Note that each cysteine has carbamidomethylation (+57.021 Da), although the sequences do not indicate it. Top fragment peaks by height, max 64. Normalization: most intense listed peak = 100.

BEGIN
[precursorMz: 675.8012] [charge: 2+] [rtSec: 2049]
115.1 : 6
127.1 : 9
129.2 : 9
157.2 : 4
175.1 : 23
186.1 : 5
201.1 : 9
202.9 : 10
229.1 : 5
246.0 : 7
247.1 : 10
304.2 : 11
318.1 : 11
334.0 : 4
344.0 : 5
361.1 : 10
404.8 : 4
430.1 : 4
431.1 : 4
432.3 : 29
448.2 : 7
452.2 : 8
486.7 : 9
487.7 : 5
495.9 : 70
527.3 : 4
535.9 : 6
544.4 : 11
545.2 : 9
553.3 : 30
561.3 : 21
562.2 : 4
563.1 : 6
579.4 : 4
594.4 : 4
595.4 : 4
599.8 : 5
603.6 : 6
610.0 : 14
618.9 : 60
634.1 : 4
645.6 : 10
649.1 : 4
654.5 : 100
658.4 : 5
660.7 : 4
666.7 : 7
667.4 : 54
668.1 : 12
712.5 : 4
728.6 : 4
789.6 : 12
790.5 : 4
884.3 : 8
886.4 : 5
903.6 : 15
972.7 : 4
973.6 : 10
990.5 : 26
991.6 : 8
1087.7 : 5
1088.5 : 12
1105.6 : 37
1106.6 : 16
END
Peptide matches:
#1 [+43.0058]-AMDSNDLEKER [more likely than not]
Assignments: b(1) at 115.1 | y(1)-H2O at 157.2 | y(1) at 175.1 | b(2)-NH3 at 229.1 | b(2) at 246.0 | y(2) at 304.2 | b(3) at 361.1 | b(4)-H2O at 430.1 | b(4)-NH3 at 431.1 | y(3) at 432.3 | b(4) at 448.2 | y(7)^2 at 452.2 | y(8)-H2O^2 at 486.7 | y(8)^2 at 495.9 | y(9)^2 at 553.3 | y(4) at 561.3 | b(5) at 562.2 | y(10)-H2O^2 at 610.0 | y(10)^2 at 618.9 | y(6) at 789.6 | y(7)-NH3 at 886.4 | y(7) at 903.6 | y(8) at 990.5 | y(8) isotope at 991.6 | y(9)-NH3 at 1088.5 | y(9) at 1105.6 | y(9) isotope at 1106.6

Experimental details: The sample under study is from Methylorubrum extorquens PA1. Cells lysed in 8 M urea by sonication, reduced with TCEP, alkylated with iodoacetamide, trypsin-digested, C18-desalted; nanoLC on a 50 cm EASY-Spray C18 column, Orbitrap Fusion DDA top-speed with HCD and ion-trap MS2. Recorded for this sample: strain: PA1; material: bacterial cells. Digestion enzyme: trypsin. MS2 spectra: HCD, acquired on Orbitrap Fusion. Low-resolution MS/MS; allow 0.5 m/z on fragment masses.